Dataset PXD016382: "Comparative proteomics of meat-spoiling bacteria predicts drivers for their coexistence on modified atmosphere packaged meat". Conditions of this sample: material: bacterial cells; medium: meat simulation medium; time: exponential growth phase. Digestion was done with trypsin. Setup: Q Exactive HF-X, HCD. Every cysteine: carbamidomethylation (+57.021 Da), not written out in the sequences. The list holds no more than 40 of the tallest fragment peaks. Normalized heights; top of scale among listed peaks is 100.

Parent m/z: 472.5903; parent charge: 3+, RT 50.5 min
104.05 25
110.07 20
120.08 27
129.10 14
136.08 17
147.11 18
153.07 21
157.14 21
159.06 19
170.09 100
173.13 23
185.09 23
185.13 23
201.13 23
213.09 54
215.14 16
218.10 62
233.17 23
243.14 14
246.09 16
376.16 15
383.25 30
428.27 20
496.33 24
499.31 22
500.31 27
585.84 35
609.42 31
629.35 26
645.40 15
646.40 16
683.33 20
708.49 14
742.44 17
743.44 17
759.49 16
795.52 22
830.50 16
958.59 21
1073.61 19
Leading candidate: NMPDYSVLIHVK (confidence 0.99)
Modified residues: none; Chemical formula: C64H102N16O18S; Precursor mass error: +15.0 ppm; Share of listed intensity explained: 39%; Cleavages seen: 9 of 11; Source protein: acylphosphatase (acyP, A0A1D2LZE8); Organism: Brochothrix thermosphacta; Residues whose order the peaks leave open: N1-M2, H10-V11
Peak annotations: 104.05: immonium M, 110.07: immonium H, 129.10: y1-H2O, 136.08: immonium Y, 147.11: y1, 218.10: a2, 246.09: b2, 376.16: internal PDY, 383.25: y3, 496.33: y4, 585.84: y10++, 609.42: y5, 708.49: y6, 795.52: y7, 958.59: y8, 1073.61: y9